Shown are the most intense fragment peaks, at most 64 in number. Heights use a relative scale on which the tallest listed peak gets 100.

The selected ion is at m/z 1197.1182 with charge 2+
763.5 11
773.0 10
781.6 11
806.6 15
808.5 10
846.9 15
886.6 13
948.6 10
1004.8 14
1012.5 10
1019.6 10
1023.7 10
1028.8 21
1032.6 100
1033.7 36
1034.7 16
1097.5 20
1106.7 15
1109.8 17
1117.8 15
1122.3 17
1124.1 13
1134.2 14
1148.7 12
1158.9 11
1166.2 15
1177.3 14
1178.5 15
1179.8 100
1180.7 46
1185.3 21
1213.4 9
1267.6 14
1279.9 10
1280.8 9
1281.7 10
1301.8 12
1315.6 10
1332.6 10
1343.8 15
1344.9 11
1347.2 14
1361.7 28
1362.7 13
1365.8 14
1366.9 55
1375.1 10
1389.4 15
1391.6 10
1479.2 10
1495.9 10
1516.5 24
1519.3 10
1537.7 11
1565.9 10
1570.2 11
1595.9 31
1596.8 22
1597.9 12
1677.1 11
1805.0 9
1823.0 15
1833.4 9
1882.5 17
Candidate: SIVDGVNLTESVM[Oxidation]PESFNVLVK
Assignment confidence: 0.90
Competing matches: n/a
PTMs: oxidation on M13
Theoretical neutral mass: 2392.2196 Da
Precursor error: +0.9 ppm
Cleavages seen: 6 of 21
Annotated peaks:
763.5 11 <n/a>
773.0 10 <n/a>
781.6 11 <b8-NH3>
806.6 15 <y7>
808.5 10 <n/a>
846.9 15 <n/a>
886.6 13 <n/a>
948.6 10 <n/a>
1004.8 14 <n/a>
1012.5 10 <n/a>
1019.6 10 <n/a>
1023.7 10 <n/a>
1028.8 21 <b10>
1032.6 100 <y9>
1033.7 36 <y9 isotope>
1034.7 16 <n/a>
1097.5 20 <n/a>
1106.7 15 <n/a>
1109.8 17 <n/a>
1117.8 15 <n/a>
1122.3 17 <n/a>
1124.1 13 <n/a>
1134.2 14 <n/a>
1148.7 12 <n/a>
1158.9 11 <n/a>
1166.2 15 <n/a>
1177.3 14 <n/a>
1178.5 15 <n/a>
1179.8 100 <y10>
1180.7 46 <y10 isotope>
1185.3 21 <n/a>
1213.4 9 <n/a>
1267.6 14 <n/a>
1279.9 10 <n/a>
1280.8 9 <n/a>
1281.7 10 <n/a>
1301.8 12 <n/a>
1315.6 10 <n/a>
1332.6 10 <n/a>
1343.8 15 <b13-H2O>
1344.9 11 <b13-H2O isotope>
1347.2 14 <n/a>
1361.7 28 <b13>
1362.7 13 <b13 isotope>
1365.8 14 <y12>
1366.9 55 <n/a>
1375.1 10 <n/a>
1389.4 15 <n/a>
1391.6 10 <n/a>
1479.2 10 <n/a>
1495.9 10 <n/a>
1516.5 24 <n/a>
1519.3 10 <n/a>
1537.7 11 <n/a>
1565.9 10 <n/a>
1570.2 11 <n/a>
1595.9 31 <y14>
1596.8 22 <y14 isotope>
1597.9 12 <n/a>
1677.1 11 <n/a>
1805.0 9 <b17-NH3 or y16-H2O>
1823.0 15 <y16>
1833.4 9 <n/a>
1882.5 17 <n/a>

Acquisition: Species in the dataset: Bathymodiolus thermophilus and Bathymodiolus azoricus. Enzyme used for proteolysis: trypsin. Fragments were measured at unit resolution, so match them within 0.5 m/z.